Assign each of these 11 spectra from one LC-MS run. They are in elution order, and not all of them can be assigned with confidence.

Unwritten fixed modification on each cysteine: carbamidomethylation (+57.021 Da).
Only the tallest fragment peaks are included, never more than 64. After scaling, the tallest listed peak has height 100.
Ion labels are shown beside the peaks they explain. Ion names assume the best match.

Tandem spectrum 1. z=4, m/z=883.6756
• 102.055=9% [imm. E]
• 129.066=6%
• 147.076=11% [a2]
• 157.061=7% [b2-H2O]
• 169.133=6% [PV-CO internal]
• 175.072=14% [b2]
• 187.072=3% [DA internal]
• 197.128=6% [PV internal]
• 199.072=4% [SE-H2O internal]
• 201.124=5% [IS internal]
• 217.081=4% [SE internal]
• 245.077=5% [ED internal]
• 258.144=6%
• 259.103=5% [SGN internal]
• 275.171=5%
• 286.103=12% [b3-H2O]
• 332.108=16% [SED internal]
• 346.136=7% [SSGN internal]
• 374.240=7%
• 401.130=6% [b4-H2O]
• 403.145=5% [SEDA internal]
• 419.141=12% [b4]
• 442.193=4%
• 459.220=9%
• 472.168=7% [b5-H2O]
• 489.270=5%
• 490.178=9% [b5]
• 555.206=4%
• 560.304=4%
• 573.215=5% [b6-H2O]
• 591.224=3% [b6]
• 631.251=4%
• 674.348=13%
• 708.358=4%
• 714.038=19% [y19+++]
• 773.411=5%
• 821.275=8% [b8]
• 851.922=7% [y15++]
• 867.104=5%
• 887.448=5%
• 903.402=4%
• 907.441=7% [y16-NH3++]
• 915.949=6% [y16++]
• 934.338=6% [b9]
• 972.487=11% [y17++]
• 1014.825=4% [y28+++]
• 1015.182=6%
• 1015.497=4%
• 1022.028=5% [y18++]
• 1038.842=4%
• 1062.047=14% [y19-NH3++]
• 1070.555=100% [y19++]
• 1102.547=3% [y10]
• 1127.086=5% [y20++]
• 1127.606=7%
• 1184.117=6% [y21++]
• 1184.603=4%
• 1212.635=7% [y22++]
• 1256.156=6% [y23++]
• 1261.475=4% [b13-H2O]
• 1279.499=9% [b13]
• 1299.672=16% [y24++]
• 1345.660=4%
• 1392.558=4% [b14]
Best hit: SSEDATDDISSGNIPVLQKDKDNTN[Deamidated]VNADVQKL (speculative); SSEDATDDISSGNIPVLQKDKDNTNVN[Deamidated]ADVQKL (speculative); SSEDATDDISSGNIPVLQKDKDN[Deamidated]TNVNADVQKL (speculative); SSEDATDDISSGNIPVLQKDKDNTNVNADVQ[Deamidated]KL (speculative)

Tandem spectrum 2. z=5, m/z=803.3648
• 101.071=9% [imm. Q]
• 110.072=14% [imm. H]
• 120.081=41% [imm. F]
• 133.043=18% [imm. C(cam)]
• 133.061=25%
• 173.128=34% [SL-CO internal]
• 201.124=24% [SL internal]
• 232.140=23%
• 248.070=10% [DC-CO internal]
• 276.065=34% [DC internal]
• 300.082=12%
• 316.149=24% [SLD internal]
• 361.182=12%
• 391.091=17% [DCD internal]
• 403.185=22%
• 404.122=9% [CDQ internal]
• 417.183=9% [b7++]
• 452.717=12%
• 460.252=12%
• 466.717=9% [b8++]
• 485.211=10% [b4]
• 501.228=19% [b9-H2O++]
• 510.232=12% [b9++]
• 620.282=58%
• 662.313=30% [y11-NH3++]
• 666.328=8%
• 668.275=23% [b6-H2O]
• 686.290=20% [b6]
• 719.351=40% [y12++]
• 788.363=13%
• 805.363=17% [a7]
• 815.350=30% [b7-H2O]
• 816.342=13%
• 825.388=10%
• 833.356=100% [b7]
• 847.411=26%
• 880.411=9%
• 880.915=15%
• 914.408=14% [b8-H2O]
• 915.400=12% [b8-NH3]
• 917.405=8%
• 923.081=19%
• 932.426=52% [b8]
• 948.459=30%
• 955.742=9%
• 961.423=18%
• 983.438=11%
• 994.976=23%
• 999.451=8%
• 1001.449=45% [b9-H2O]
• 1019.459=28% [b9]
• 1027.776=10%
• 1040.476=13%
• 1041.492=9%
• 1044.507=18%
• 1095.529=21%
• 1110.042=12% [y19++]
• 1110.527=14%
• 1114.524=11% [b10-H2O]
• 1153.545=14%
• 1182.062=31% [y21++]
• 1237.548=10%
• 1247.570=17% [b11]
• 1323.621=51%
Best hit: EAFHSNFVSLDCDQGSMVTQHGKPMFTQ[Deamidated]VCVEGRL (fair); EAFHSNFVSLDCDQGSMVTQHGKPMFTQVCVEGR[Deamidated]L (speculative)

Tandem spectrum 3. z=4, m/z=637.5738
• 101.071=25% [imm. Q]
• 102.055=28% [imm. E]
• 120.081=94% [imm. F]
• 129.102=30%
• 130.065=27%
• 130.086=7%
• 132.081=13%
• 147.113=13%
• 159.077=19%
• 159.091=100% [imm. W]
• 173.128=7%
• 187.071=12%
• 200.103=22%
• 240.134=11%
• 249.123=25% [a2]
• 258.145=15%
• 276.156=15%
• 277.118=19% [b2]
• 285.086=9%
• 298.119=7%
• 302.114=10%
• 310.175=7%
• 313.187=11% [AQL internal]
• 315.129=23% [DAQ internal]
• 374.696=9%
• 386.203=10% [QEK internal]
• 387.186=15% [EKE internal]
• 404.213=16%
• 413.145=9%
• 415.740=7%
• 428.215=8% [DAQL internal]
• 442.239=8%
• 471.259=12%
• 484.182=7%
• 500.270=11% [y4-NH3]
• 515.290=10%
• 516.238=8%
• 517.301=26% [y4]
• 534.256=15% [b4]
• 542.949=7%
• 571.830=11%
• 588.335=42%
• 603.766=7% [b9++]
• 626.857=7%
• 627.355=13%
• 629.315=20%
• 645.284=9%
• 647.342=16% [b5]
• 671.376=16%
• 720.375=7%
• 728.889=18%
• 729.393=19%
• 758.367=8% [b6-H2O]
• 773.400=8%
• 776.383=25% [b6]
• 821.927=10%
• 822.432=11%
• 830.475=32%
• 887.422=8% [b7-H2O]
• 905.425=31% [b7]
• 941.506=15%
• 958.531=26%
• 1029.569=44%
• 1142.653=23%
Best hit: FEKELEEWDAQLAQKALQEKL isolated at M+1 (speculative); FEKELEEWDAQ[Deamidated]LAQKALQEKL (speculative); FEKELEEWDAQLAQ[Deamidated]KALQEKL (speculative)

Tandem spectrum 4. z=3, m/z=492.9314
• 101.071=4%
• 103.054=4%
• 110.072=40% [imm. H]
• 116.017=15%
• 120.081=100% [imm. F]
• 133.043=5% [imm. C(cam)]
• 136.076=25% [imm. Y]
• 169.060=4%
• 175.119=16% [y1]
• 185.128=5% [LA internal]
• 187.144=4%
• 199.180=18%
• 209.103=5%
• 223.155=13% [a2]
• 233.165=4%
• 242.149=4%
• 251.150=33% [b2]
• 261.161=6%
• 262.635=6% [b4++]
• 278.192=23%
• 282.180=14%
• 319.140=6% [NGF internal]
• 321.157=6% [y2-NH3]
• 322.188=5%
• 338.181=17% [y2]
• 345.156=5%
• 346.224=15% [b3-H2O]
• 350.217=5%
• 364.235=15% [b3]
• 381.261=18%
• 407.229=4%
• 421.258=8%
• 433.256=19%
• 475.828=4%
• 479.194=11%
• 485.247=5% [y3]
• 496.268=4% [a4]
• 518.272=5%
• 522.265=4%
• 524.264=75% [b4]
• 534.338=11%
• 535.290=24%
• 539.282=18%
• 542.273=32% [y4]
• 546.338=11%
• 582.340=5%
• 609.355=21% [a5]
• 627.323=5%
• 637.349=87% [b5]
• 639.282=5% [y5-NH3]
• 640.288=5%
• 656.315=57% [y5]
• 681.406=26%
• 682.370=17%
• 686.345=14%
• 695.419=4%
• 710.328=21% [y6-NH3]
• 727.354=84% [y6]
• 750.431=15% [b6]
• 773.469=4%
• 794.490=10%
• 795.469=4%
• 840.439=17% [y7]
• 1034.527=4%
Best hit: HLLCLLANGFYR (firm)

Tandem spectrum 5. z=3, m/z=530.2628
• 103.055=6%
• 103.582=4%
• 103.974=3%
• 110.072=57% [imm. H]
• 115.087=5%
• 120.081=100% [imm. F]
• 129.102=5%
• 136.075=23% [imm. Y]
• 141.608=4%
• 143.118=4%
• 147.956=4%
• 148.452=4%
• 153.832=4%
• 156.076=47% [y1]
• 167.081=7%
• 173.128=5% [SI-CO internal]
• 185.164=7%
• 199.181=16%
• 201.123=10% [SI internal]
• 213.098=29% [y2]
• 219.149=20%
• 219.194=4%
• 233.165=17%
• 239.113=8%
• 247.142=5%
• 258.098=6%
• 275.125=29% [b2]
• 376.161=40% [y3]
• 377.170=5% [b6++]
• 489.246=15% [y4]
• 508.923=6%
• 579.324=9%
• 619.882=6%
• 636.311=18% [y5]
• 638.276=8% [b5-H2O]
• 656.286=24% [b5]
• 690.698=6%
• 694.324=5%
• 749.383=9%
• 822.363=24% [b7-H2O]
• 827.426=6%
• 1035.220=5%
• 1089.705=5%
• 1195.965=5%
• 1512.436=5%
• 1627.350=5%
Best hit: HHFSFPSIFIYGH (firm)

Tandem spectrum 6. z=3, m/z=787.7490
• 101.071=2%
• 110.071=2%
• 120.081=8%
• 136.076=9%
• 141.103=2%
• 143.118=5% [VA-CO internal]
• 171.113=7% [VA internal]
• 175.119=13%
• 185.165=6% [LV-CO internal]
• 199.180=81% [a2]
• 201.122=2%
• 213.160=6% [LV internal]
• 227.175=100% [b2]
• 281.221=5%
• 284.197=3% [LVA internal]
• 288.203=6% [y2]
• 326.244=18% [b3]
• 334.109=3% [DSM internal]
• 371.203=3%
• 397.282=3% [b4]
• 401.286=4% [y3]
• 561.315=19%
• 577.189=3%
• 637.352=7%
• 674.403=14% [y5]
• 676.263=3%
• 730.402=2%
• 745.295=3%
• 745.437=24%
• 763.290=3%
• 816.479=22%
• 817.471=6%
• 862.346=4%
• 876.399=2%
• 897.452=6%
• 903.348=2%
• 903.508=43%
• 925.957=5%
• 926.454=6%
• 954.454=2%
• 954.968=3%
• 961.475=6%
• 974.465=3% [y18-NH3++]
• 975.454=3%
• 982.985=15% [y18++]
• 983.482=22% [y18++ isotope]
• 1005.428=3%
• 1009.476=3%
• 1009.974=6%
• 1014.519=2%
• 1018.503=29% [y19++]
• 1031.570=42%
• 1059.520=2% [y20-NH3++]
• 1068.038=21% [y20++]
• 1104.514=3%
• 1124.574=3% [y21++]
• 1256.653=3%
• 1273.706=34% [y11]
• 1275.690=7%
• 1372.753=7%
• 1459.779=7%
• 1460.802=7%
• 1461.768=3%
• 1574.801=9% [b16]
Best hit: ILVAGDSMDSVKQ[Deamidated]SAALCLLRL (good)

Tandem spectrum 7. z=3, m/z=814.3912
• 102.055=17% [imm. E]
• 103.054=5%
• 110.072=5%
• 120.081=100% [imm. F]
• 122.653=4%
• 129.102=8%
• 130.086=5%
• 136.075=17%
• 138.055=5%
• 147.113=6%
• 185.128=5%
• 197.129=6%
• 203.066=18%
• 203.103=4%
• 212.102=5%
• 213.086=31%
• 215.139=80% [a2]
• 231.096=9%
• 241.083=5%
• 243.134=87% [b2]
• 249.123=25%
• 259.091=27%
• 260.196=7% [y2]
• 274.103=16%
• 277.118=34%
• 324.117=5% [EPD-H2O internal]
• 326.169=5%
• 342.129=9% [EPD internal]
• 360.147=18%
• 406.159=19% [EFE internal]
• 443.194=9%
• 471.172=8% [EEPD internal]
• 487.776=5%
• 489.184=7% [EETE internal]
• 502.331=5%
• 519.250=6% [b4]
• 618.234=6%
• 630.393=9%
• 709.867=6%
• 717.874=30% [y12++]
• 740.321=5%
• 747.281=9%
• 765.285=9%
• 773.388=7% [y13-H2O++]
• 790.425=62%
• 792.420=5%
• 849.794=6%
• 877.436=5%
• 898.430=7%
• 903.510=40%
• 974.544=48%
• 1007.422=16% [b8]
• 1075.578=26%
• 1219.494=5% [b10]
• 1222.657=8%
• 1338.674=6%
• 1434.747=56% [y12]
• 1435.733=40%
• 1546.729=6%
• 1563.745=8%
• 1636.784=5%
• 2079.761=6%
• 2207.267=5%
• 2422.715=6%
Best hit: LEFEETEEPDFTALCQ[Deamidated]KLKI (good)

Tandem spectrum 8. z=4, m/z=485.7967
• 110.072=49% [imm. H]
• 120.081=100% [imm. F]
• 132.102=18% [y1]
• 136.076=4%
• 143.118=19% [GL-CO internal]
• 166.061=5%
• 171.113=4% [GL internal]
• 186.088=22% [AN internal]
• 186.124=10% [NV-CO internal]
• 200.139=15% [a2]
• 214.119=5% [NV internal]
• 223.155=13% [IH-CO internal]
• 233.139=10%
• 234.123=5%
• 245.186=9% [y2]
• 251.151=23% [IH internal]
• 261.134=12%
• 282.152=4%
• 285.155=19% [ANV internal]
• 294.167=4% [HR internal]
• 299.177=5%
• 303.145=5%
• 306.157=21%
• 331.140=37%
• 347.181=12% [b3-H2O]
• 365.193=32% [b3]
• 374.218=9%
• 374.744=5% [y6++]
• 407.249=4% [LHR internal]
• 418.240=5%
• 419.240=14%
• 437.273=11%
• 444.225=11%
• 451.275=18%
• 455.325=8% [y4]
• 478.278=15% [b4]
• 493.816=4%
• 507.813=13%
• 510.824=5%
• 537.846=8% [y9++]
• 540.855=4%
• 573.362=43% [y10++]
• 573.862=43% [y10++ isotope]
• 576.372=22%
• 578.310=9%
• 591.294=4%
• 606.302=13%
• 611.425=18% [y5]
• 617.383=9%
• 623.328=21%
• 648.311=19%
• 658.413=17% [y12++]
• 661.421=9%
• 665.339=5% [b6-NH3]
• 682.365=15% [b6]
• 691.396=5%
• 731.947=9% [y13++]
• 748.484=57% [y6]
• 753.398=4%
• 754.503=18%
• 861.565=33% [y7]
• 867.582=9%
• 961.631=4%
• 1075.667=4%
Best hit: NIHIFGLANVLHRPIIL (firm)

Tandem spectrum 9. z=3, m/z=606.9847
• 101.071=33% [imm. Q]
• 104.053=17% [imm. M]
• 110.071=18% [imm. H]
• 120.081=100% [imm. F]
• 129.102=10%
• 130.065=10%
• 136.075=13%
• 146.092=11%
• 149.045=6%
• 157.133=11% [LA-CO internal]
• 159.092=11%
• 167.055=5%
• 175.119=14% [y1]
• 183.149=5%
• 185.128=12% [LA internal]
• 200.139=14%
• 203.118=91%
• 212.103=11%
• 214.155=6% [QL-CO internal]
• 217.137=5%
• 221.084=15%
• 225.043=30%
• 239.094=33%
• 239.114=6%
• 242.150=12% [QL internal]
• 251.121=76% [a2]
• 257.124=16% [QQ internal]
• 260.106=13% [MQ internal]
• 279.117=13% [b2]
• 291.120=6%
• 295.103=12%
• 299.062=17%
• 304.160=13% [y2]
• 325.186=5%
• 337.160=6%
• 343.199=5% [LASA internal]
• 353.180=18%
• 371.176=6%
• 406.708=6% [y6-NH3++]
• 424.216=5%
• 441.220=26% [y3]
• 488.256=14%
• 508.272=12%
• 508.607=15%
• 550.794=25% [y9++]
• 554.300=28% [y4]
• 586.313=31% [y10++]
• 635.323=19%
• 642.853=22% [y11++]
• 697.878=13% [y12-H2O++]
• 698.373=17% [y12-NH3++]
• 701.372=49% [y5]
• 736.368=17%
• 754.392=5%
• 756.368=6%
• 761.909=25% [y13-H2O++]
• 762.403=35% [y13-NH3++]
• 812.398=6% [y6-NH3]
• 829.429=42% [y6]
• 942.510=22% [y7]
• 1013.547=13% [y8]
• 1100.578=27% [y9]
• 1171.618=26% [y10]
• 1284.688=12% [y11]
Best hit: FMQQLASALQFLHER (firm)

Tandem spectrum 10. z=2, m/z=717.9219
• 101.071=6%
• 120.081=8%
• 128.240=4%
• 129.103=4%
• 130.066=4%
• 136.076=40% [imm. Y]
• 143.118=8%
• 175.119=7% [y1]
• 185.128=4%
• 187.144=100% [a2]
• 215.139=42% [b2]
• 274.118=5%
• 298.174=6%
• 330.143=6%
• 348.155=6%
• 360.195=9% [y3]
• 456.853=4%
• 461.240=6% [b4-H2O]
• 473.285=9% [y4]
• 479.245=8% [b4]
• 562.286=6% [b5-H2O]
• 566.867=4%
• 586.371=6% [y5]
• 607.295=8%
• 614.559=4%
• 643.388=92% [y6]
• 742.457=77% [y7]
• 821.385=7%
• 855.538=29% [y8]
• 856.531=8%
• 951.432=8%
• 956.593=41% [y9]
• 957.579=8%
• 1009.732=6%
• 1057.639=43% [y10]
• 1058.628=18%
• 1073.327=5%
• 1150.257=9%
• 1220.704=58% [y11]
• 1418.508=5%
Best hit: TIYTTLVGLLNAR (firm)

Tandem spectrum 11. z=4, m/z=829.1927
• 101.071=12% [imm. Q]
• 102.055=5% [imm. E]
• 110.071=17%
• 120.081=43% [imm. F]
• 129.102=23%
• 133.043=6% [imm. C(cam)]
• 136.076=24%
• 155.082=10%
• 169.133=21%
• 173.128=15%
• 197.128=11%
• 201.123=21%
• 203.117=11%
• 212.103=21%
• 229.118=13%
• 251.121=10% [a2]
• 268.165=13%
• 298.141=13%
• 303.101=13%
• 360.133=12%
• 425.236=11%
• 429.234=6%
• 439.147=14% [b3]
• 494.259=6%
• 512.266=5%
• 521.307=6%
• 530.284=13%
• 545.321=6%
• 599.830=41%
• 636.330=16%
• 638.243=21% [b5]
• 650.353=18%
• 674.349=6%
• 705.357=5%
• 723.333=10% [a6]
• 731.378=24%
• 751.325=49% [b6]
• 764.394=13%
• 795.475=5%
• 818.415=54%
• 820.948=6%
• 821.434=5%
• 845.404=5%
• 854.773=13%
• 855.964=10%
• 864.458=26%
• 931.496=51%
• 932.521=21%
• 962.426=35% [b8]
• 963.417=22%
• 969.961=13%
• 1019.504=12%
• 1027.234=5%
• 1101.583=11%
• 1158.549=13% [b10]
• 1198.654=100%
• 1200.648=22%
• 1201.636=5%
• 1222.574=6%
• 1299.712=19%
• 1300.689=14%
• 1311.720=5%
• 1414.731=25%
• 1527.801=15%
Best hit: FMCAQLPNPVLDSISIIDTPGILSGEKQRI isolated at M+1 (tentative)

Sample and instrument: The sample under study is from Homo sapiens. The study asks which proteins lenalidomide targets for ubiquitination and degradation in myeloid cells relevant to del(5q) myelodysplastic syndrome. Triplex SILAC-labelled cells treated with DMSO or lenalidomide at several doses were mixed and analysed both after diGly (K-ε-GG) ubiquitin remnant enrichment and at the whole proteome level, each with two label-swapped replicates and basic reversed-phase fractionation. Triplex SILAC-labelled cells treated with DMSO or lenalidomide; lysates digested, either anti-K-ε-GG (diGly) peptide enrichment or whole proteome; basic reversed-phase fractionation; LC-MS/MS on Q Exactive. Sample details: extract: diGly (K-epsilon-GG) ubiquitin remnant enrichment; method: triplex SILAC (light/medium/heavy), basic reversed-phase fractionation, Q Exactive; silac mix: light DMSO, medium lenalidomide 1 uM, heavy lenalidomide 10 uM; fraction: 6. Spectra were acquired by HCD fragmentation.